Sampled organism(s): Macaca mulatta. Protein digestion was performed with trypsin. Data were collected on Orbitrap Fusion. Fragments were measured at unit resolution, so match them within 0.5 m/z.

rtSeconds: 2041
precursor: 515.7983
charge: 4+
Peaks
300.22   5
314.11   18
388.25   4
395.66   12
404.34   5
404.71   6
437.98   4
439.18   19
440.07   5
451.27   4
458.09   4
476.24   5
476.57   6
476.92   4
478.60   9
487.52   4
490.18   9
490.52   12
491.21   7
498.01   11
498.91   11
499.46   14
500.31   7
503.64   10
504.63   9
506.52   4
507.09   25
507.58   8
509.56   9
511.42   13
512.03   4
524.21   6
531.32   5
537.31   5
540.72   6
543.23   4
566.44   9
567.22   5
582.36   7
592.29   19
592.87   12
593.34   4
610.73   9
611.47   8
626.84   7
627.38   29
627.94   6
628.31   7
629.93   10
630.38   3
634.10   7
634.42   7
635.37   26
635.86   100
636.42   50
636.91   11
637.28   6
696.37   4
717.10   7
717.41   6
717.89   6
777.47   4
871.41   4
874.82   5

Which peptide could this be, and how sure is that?
[+304.2071]-GQHYSGQK[+304.2071]DK[+304.2071] (99%)

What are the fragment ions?
y_1 +K[+304.2071] (451.27), y_2 +D (566.44), y_5++ +GQK[+304.2071] (592.29), y_6++ +S (635.86), b_2 +[+304.2071]-GQ (490.52), b_3 +H (627.38), b_5++ +YS (439.18), b_4++ or y_5+++ (395.66), parent-H2O++++ (511.42)

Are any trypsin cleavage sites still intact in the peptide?
1 in total, after K8.

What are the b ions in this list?
b2, b3 and b5.